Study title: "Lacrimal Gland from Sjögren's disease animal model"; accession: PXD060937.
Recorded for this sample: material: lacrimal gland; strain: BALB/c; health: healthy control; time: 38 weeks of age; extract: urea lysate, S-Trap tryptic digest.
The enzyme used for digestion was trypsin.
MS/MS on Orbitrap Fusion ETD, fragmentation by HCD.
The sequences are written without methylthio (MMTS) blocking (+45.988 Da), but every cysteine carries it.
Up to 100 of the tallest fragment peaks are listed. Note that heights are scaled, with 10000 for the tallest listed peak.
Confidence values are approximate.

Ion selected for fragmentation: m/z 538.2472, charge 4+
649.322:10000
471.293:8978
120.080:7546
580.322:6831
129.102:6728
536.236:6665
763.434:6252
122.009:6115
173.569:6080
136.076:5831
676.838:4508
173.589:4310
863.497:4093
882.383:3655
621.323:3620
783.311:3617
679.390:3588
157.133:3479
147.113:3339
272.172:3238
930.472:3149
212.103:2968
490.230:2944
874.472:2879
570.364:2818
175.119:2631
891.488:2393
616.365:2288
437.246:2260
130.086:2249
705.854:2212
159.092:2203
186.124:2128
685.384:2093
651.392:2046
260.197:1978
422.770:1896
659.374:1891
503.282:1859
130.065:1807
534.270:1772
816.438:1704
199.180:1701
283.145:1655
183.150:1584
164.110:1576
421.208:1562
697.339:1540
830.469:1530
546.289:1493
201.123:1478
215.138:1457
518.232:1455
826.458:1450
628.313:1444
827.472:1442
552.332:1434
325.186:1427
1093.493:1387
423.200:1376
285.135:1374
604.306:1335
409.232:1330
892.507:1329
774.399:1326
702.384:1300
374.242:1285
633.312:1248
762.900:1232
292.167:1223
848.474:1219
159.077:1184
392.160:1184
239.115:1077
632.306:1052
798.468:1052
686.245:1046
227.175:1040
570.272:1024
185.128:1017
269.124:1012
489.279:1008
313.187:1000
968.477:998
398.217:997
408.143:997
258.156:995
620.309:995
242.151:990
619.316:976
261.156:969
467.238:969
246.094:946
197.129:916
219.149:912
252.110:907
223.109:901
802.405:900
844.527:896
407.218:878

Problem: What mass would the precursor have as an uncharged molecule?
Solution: 2148.960 Da, found by subtracting 1.00728 from the m/z and multiplying the difference by 4.

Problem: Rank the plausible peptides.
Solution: KYEDICPSTHNMDVPNIK
Posterior probability: 99%

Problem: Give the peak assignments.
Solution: [(129.102, "y1-H2O"), (130.086, "y1-NH3"), (136.076, "imm. Y"), (147.113, "y1"), (260.197, "y2"), (292.167, "b2"), (325.186, "internal PNI"), (374.242, "y3"), (408.143, "internal YED"), (421.208, "b3"), (423.200, "internal PSTH"), (471.293, "y4"), (518.232, "b4-H2O"), (534.270, "y9++"), (536.236, "b4"), (570.364, "y5"), (621.323, "a5"), (628.313, "y11++"), (649.322, "b5"), (676.838, "y12++"), (685.384, "y6"), (816.438, "y7"), (930.472, "y8")]